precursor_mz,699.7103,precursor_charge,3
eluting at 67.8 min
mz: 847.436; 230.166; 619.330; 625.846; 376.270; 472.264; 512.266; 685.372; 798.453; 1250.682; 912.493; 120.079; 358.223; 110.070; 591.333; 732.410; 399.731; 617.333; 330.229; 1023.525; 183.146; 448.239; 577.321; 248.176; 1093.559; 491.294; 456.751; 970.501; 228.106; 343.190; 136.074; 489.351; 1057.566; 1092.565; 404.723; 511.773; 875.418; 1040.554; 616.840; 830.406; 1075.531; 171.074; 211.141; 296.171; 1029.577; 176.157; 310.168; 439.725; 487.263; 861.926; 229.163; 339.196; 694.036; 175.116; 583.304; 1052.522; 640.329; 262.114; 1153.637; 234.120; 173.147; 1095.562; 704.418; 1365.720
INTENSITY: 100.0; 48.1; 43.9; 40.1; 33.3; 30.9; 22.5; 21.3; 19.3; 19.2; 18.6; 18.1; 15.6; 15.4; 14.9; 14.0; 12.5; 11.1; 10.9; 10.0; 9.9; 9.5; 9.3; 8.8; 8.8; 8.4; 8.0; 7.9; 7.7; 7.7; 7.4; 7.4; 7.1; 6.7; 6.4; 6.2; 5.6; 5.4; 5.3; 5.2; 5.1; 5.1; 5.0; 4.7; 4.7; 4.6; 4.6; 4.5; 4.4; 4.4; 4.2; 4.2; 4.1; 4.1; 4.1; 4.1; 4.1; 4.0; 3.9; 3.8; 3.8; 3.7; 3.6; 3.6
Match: [TMT6plex]-QNFIDPLQNLH[Carbamidomethyl]DK[TMT6plex]
Posterior probability: 0.90
PTMs: a TMT 6/10/11-plex tag on the N-terminus, carbamidomethylation on H11 and a TMT 6/10/11-plex tag on K13
Chemical formula: C88[13C]8H151N23[15N]2O27
Precursor error: -15.7 ppm
From protein: Endophilin-A1 (Sh3gl2, Q62420)
Neutral mass: 2096.109 Da
Residues the ladder does not order: none
Assigned peaks:
* 376.270 = y1
* 491.294 = y2
* 685.372 = y3
* 343.190 = y3++
* 798.453 = y4
* 399.731 = y4++
* 912.493 = y5
* 456.751 = y5++
* 1040.554 = y6
* 1153.637 = y7
* 577.321 = y7++
* 1250.682 = y8
* 625.846 = y8++
* 1365.720 = y9
* 358.223 = b1
* 472.264 = b2
* 619.330 = b3
* 732.410 = b4
* 847.436 = b5
* 1057.566 = b7
* 448.239 = y5-NH3++
* 1023.525 = y6-NH3
* 511.773 = y6-H2O++
* 512.266 = y6-NH3++
* 616.840 = y8-H2O++
* 617.333 = y8-NH3++
* 830.406 = b5-NH3
* 330.229 = a1
* 591.333 = a3
* 704.418 = a4
* 1029.577 = a7
* 694.036 = parent-NH3+++
* 183.146 = internal PL-CO
* 211.141 = internal PL
* 234.120 = internal NF-CO
* 262.114 = internal NF
* 339.196 = internal PLQ
* 110.070 = imm(H)
* 120.079 = imm(F)
* 230.166 = whole tag

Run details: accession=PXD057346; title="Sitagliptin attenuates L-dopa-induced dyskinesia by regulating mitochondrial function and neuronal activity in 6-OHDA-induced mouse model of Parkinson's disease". The sample comes from Mus musculus. Sample conditions: run type: fraction series; material: striatum; mixed conditions: vehicle + L-dopa and sitagliptin + L-dopa; fraction: fraction 03. The enzyme used for digestion was trypsin. MS2 spectra: HCD, acquired on Orbitrap Exploris 240.